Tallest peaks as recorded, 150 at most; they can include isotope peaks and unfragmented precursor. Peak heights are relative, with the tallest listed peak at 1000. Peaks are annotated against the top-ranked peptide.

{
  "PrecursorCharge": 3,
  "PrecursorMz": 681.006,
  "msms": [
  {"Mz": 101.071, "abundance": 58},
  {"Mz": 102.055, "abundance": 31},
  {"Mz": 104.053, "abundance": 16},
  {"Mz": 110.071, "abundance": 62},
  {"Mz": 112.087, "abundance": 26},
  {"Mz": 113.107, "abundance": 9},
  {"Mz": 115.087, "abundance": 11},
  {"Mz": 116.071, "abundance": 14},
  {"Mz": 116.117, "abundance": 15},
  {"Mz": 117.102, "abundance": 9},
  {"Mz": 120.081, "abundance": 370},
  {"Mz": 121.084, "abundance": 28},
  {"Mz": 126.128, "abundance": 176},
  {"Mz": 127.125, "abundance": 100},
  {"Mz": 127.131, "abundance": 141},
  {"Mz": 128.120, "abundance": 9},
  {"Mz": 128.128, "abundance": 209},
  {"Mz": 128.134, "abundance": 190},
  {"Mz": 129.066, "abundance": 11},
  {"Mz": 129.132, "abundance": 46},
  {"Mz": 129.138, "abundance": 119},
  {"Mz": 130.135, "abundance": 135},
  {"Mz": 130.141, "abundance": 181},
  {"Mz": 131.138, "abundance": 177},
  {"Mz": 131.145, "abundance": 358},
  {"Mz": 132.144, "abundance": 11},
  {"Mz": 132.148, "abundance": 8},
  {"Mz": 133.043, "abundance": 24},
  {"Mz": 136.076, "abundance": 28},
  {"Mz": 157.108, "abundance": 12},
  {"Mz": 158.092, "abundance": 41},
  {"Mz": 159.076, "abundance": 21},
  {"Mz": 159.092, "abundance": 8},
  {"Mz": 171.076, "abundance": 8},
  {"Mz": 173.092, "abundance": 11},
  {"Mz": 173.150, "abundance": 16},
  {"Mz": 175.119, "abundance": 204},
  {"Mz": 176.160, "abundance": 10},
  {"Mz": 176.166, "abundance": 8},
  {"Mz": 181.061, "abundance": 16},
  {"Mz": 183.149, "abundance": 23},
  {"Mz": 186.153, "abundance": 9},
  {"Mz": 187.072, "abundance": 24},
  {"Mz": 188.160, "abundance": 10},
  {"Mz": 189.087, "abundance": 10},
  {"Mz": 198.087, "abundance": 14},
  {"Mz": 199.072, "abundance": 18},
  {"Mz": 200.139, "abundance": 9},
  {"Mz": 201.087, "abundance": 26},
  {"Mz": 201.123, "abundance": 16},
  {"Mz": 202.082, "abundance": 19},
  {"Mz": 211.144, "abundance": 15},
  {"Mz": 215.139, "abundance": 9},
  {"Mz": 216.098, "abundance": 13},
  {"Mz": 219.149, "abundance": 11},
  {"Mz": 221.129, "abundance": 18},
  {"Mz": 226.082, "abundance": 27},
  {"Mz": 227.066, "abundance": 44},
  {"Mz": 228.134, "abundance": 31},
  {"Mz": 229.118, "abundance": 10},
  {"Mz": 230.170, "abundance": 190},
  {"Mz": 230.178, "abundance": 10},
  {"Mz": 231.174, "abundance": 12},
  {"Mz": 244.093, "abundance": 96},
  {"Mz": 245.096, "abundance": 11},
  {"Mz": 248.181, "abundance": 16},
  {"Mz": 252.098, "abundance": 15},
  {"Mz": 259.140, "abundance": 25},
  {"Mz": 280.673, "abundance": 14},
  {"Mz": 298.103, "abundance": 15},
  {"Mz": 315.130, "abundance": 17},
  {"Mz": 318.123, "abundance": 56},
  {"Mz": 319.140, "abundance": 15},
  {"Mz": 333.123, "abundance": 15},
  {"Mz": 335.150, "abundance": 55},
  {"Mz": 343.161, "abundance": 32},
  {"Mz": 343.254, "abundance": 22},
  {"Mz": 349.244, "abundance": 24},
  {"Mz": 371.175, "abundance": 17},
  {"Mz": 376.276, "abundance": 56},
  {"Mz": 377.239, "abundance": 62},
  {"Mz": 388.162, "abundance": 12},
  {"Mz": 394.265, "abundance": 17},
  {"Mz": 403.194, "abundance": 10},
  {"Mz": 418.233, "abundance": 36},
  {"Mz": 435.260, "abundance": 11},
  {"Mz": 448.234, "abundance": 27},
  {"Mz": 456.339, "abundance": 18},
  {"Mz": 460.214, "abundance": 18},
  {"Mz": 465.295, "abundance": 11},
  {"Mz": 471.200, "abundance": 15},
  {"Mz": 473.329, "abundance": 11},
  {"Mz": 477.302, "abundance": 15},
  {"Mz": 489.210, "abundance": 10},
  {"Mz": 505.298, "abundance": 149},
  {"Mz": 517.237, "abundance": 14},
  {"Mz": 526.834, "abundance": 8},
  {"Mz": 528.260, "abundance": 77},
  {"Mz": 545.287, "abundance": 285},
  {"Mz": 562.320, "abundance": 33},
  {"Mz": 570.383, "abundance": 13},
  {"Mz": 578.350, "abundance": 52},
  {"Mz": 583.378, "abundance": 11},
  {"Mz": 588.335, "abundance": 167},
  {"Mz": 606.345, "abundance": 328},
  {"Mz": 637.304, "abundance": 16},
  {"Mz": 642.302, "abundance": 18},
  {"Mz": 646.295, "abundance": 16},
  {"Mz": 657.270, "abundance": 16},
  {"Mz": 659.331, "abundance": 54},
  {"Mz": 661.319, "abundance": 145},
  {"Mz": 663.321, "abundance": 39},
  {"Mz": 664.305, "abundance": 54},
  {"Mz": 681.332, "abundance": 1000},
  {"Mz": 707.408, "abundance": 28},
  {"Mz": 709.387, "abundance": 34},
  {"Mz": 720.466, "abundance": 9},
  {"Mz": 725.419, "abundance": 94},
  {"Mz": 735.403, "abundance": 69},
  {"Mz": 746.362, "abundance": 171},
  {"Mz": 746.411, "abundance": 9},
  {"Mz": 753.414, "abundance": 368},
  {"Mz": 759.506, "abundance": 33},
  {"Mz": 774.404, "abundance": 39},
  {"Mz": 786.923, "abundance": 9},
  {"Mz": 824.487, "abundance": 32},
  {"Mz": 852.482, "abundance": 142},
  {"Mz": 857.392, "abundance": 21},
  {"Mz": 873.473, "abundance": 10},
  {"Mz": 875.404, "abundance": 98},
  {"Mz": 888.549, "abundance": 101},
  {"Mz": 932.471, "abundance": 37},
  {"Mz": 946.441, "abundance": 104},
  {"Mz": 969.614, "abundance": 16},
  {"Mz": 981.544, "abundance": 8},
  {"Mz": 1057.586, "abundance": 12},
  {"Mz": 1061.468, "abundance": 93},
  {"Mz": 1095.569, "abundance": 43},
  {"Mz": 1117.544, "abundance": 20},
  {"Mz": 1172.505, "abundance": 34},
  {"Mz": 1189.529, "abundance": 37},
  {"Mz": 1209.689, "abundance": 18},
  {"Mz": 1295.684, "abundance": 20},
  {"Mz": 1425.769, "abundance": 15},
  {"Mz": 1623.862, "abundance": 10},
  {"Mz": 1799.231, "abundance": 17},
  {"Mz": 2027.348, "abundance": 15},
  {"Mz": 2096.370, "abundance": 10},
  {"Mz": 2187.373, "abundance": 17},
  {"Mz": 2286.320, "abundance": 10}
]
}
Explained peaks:
101.071: Imm-Q
102.055: Imm-E
112.087: Imm-R-17
120.081: Imm-F
121.084: Imm-F isotope
126.128: reporter
127.125: reporter
127.131: reporter
128.128: reporter
128.134: reporter
129.132: reporter
129.138: reporter
130.135: reporter
130.141: reporter
131.138: reporter
131.145: reporter
132.148: reporter isotope
133.043: Imm-C(cam)
157.108: y1-18
158.092: y1-17
159.076: internal DA-28
173.092: internal AE-28
175.119: y1
183.149: internal PL-28
187.072: internal DA
200.139: internal VQ-28
201.087: internal AE
202.082: internal SN
211.144: internal PL
216.098: internal QD-28
228.134: internal VQ
230.170: whole tag
231.174: whole tag isotope
244.093: internal QD
245.096: internal QD isotope
315.130: internal QDA
318.123: y2-17
335.150: y2
343.161: internal VQD
349.244: a1
371.175: internal PLC(+57.02)
377.239: b1
448.234: y3
477.302: a2
505.298: b2
528.260: y4-17
545.287: y4
578.350: a3
588.335: b3-18
606.345: b3
642.302: y5-17
659.331: y5
725.419: a4
735.403: b4-18
746.362: y6
753.414: b4
824.487: a5
852.482: b5
857.392: y7-18
875.404: y7
946.441: y8
1061.468: y9
1095.569: b7
1172.505: y10-17
1189.529: y10
Matches:
1. (+229.16)-FQTFVQDAESNPLC(+57.02)R, probability 0.99
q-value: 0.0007 | Taxon: Homo sapiens

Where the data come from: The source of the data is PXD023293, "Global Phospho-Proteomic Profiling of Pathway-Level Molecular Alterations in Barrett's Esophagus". Source organism: Homo sapiens. Sample conditions: material: esophageal biopsy; multiplexed: Barrett's esophagus, paired adjacent normal and non-Barrett's control biopsies. Digestion was done with trypsin. The spectra were recorded on Q Exactive HF-X. Fragments with a clear isotope pattern were recalculated as singly charged ions.